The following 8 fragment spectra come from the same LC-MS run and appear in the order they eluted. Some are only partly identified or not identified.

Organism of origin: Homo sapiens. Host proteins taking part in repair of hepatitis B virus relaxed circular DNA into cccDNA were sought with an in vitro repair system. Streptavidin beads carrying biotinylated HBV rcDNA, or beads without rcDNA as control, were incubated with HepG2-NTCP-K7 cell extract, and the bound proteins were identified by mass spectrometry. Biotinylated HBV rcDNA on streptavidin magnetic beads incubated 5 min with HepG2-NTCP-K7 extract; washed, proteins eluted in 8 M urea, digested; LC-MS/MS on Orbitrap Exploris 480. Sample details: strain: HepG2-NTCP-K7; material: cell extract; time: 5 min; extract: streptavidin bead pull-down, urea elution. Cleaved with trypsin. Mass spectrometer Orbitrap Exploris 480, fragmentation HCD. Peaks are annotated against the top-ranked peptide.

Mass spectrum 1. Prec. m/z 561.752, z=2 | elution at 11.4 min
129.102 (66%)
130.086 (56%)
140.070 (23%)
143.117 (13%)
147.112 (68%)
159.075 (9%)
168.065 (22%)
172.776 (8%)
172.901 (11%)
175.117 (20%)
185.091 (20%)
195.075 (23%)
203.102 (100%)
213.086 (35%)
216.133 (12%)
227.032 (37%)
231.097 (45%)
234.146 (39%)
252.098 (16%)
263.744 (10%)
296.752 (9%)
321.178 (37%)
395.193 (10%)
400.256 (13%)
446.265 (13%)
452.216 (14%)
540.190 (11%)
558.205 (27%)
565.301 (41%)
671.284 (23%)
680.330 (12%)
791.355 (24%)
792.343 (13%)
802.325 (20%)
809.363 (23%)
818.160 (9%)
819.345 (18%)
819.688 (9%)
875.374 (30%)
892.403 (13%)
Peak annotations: no assignments
Proposed sequence: unassigned

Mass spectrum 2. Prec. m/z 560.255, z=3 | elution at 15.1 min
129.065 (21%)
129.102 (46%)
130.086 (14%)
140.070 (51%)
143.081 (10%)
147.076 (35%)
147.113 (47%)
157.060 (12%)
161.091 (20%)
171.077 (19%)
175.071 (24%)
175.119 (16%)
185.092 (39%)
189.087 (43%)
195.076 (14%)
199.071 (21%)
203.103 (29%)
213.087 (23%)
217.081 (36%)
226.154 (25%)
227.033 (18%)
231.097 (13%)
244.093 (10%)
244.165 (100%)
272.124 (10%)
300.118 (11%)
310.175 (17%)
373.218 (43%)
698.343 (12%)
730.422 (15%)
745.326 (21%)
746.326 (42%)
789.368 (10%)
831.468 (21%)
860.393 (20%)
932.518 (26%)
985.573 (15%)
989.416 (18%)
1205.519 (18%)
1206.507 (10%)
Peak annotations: 129.10 y1-H2O, 130.09 y1-NH3, 147.11 y1, 203.10 a2, 213.09 b2-H2O, 226.15 y2-H2O, 231.10 b2, 244.17 y2, 300.12 b3-H2O
Proposed sequence: ETSEEAEDRPYQPK
Confidence: 60%

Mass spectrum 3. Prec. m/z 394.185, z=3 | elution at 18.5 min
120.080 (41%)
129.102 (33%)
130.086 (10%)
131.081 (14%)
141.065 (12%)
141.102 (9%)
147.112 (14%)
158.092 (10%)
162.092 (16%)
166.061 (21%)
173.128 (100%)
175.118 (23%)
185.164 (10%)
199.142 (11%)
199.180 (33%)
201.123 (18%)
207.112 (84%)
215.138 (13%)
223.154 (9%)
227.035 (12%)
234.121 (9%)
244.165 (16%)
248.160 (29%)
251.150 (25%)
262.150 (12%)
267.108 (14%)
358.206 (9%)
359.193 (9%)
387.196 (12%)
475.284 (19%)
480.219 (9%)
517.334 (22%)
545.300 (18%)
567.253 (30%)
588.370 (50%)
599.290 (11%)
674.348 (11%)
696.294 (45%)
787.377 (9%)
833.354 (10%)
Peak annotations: 120.08 imm. F, 158.09 y1-NH3, 175.12 y1, 207.11 a2, 234.12 b4-H2O 2+, 262.15 y2, 480.22 y4, 567.25 y5, 696.29 y6, 833.35 y7
Proposed sequence: SFIHESSMSR
Confidence: 98%
Formula: C49H77N15O17S; Theoretical neutral mass: 1179.5343 Da; Organism: Homo sapiens

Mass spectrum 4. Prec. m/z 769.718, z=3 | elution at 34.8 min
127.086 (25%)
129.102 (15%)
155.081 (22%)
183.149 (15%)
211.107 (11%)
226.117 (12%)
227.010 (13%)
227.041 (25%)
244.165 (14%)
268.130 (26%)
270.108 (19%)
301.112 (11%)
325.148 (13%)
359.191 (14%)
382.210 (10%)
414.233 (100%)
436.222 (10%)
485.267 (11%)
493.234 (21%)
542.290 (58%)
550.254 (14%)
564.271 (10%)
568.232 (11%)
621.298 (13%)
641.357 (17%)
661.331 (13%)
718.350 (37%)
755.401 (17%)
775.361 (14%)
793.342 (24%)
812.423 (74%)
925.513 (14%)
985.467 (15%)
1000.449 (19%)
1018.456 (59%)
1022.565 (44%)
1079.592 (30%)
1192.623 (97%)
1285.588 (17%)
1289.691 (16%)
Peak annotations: no assignments
Proposed sequence: unassigned

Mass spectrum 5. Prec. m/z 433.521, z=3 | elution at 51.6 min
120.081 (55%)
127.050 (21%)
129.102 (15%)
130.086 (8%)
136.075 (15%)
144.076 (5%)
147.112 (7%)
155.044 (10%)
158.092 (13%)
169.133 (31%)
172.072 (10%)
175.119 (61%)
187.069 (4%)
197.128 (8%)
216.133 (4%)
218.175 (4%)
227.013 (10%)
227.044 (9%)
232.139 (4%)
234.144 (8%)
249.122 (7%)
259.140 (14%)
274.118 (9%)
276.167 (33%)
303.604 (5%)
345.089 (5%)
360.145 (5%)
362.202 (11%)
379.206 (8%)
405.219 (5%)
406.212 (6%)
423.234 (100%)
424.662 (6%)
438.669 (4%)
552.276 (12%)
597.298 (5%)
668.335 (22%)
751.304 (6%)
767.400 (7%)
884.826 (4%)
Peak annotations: no assignments
Proposed sequence: not identified

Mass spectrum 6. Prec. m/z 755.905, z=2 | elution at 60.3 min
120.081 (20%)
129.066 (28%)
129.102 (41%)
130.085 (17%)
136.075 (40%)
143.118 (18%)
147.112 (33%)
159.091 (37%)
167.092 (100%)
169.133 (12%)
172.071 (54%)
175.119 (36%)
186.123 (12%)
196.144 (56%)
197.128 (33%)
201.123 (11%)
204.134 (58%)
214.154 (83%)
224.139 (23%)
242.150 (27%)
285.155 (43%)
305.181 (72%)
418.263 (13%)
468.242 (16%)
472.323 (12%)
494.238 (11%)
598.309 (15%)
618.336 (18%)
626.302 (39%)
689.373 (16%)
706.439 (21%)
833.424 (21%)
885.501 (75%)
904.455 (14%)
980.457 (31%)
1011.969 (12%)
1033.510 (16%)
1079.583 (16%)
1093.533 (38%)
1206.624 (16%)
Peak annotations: no assignments
Proposed sequence: not identified

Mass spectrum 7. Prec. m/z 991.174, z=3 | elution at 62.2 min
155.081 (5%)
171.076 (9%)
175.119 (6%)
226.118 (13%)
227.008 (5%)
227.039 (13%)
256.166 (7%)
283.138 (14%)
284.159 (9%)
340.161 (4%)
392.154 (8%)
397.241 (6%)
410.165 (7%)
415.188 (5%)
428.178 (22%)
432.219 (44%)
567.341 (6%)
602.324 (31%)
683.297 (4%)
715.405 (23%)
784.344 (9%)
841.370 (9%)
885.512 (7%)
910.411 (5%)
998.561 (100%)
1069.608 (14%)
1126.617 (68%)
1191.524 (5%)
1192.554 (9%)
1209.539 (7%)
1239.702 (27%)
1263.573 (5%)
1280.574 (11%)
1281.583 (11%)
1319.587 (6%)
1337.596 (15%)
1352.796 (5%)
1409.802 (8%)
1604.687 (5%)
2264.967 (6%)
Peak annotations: no assignments
Proposed sequence: none found

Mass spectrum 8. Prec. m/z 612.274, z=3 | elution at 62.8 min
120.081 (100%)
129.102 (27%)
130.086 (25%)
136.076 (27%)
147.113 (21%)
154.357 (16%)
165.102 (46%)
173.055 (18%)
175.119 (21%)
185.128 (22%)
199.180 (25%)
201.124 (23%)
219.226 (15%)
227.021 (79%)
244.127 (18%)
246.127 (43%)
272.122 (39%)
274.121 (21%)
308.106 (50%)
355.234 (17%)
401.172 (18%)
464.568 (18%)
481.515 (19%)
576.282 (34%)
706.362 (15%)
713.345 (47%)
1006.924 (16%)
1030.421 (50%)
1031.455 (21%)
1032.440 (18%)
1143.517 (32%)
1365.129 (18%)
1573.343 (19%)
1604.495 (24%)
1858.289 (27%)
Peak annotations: 120.08 imm. F, 173.06 b2, 175.12 y1, 244.13 a3, 272.12 b3, 401.17 b4-H2O, 576.28 y5, 713.35 y6, 1030.42 y9, 1143.52 y10
Proposed sequence: DGVFC[Carbamidomethyl]LLSDDHGASWR
Confidence: 90%
Formula: C79H115N23O26S; Theoretical neutral mass: 1833.8104 Da; Organism: Homo sapiens